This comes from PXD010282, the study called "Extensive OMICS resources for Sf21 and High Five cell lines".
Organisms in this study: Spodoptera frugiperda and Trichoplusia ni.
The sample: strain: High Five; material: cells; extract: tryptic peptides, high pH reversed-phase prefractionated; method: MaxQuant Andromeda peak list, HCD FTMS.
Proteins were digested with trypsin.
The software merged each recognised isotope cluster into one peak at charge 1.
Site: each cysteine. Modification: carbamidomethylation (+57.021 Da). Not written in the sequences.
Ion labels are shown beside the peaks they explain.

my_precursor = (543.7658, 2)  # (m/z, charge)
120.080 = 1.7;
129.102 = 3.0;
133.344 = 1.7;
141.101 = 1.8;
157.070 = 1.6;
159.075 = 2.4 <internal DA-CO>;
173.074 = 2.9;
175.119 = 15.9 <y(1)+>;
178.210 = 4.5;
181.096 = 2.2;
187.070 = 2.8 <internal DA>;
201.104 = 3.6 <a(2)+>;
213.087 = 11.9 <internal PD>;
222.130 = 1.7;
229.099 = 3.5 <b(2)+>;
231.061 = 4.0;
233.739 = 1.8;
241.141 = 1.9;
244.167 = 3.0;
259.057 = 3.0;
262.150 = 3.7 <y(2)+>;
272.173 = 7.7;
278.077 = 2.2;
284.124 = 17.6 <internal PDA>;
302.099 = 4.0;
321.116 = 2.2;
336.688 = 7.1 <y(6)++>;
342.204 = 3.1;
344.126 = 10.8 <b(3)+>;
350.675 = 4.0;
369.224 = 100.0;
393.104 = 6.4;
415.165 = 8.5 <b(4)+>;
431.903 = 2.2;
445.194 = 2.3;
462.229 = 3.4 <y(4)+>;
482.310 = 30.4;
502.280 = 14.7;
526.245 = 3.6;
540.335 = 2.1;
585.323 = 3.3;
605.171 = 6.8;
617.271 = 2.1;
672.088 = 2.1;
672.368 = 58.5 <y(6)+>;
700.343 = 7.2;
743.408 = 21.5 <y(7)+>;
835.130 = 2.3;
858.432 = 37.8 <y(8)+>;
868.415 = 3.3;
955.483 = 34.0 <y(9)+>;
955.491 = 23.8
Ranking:
- MPDAPLAESR [high]
Precursor error: -0.5 ppm
Cleavages seen: 7 of 9
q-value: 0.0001
Protein match: Uncharacterized protein LOC113501809 (LOC113501809, A0A7E5WFE7)
Protein positions: 1024-1033
Species: Trichoplusia ni
Observed mass: 1085.517 Da
Order taken from the database: P5-L6, A7-E8